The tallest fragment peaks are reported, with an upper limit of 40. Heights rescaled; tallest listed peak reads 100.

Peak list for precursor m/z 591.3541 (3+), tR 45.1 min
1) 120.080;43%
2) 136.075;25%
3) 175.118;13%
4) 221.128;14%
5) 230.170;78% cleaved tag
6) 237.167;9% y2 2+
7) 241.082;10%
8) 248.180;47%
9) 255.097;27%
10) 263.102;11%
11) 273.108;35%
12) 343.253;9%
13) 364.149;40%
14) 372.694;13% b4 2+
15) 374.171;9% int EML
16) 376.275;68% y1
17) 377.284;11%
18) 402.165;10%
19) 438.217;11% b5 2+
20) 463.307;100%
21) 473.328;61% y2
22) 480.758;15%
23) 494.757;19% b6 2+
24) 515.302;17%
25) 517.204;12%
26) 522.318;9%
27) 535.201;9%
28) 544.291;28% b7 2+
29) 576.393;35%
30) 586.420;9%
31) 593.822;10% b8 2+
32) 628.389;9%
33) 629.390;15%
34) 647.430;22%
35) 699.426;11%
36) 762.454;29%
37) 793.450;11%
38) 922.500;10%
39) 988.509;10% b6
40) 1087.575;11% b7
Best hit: (tmt)-NRDEMLVVLPK(tmt) (confidence 99%)
PTMs: a TMT 6/10/11-plex tag on the N-terminus and a TMT 6/10/11-plex tag on K11
Calculated mass: 1771.0432 Da
Precursor error: -1.5 ppm
Intensity explained: 35%
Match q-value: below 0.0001
Taxon: Homo sapiens
Observed mass: 1771.040 Da
Order not shown by the fragments: N1-E4

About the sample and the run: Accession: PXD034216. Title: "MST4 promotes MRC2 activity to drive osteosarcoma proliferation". Origin (species): Homo sapiens. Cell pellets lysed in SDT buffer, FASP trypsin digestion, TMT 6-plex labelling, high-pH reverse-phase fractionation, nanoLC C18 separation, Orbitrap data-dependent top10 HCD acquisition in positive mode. Sample conditions: strain: SaOS-2; material: osteosarcoma cells; tmt mix: MST4 overexpression and empty vector control, three replicates each. The protease used was trypsin. Peptides were fragmented with HCD and the spectra were recorded on Orbitrap Fusion.